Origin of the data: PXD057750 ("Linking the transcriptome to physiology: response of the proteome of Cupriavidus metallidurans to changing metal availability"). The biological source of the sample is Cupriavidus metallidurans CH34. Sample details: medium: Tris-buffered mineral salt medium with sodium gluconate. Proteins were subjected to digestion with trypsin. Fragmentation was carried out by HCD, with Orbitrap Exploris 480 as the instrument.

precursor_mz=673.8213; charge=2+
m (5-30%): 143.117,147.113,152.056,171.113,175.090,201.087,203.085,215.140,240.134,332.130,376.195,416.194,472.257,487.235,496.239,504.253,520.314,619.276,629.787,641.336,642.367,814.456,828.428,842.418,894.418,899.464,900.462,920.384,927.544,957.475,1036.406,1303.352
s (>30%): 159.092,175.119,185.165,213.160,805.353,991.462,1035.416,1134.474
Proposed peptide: VIVDDWDQSNR
Probability: 0.99
Lower-ranked matches: none
PTMs: none
Matched intensity: 56%
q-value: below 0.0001
Protein: Ornithine cyclodeaminase (OCD) (ocd, Q1LPC4)
Residues: 270-280
Precursor neutral mass: 1345.628 Da
Order not shown by the fragments: V1-I2, S9-N10
Fragment matches: a2+ (185.165), y9+ (1134.474), b2+ (213.160), y8+ (1035.416), y6+ (805.353), y1+ (175.119), W immonium (159.092), y4+ (504.253), y7+ (920.384), y5+ (619.276), y3+ (376.195), y4-NH3+ (487.235)